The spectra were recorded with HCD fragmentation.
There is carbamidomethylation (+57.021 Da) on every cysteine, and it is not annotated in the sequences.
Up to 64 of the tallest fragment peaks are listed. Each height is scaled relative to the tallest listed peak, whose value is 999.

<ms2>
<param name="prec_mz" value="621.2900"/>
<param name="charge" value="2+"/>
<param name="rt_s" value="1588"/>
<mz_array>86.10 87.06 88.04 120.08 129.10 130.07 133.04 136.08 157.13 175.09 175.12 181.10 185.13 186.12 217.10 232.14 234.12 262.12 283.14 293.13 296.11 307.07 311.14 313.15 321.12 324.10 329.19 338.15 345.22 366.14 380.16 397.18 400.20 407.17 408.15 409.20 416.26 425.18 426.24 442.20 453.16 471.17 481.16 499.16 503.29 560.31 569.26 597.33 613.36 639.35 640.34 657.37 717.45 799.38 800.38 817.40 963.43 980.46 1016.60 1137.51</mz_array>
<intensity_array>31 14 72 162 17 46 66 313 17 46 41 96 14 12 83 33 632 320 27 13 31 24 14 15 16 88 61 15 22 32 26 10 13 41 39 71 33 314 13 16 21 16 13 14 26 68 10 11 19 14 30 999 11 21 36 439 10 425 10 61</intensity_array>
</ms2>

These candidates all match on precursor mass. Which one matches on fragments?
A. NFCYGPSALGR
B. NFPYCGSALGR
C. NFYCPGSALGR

It's C: NFYCPGSALGR. The counts of b and y ions that match are 9 for A, 9 for B and 13 for C.

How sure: almost certain, 99%
Matched peaks: 657.37: y7, 234.12: a2, 817.40: y8, 980.46: y9, 262.12: b2, 425.18: b3, 136.08: imm(Y), 120.08: imm(F), 324.10: int. YC, 409.20: y8^2+, 560.31: y6, 133.04: imm(C(cam)), 329.19: y7^2+, 407.17: b3-H2O, 175.12: y1, 408.15: b3-NH3, 800.38: y8-NH3, 232.14: y2, 416.26: y4, 86.10: imm(L/I), 296.11: int. YC-CO, 640.34: y7-NH3, 283.14: int. FY-CO, 503.29: y5, 345.22: y3, 799.38: y8-H2O, 157.13: int. AL-CO, 471.17: int. FYC, 313.15: int. PGSA, 311.14: int. FY, 87.06: a1, 185.13: int. AL, 639.35: y7-H2O, 400.20: y8-H2O^2+, 426.24: int. PGSAL, 397.18: a3, 963.43: y9-NH3